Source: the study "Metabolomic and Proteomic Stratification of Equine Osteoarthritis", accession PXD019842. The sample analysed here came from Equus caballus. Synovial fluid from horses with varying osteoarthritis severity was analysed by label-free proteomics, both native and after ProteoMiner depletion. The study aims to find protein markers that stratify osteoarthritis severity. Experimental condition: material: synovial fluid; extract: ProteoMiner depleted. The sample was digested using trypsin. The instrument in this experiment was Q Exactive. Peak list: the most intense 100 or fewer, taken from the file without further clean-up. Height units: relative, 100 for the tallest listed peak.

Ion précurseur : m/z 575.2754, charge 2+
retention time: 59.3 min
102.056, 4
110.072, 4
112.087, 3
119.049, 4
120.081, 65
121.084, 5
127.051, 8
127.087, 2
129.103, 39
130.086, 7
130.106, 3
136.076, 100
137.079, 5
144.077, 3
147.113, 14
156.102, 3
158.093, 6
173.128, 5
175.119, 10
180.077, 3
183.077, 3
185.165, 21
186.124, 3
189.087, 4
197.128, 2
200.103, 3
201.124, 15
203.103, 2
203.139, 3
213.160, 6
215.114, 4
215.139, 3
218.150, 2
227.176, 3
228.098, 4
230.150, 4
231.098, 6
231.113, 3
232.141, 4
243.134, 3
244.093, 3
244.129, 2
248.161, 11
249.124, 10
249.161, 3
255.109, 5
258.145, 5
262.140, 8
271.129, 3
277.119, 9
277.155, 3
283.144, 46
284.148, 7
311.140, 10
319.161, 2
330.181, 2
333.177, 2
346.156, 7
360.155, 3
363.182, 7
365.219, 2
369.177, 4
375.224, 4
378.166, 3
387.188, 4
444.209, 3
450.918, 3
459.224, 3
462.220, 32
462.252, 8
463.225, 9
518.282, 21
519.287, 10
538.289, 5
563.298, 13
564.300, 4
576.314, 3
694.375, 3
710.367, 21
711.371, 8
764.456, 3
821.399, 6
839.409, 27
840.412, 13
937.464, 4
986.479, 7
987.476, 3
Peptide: YFEFTVMGR
Estimated probability: 99%
Precursor error: +3.3 ppm
Explained intensity: 58%
Taxon: Equus caballus
Measured neutral mass: 1148.536 Da
Fragment ions:
imm(E) 102.056
imm(R-NH3) 112.087
imm(F) 120.081
imm(F) isotope 121.084
imm(Y) 136.076
imm(Y) isotope 137.079
y1-NH3 158.093
internal TV-CO 173.128
y1 175.119
internal TV 201.124
y2-NH3 215.114
internal FT-H2O 231.113
y2 232.141
internal FT 249.124
internal FE 277.119
a2 283.144
a2 isotope 284.148
b2 311.140
y3-NH3 346.156
internal EFT-H2O 360.155
y3 363.182
internal EFT 378.166
y4 462.252
y5 563.298
y5 isotope 564.300
y6 710.367
y6 isotope 711.371
y7-H2O 821.399
y7 839.409
y7 isotope 840.412
y8 986.479
y8 isotope 987.476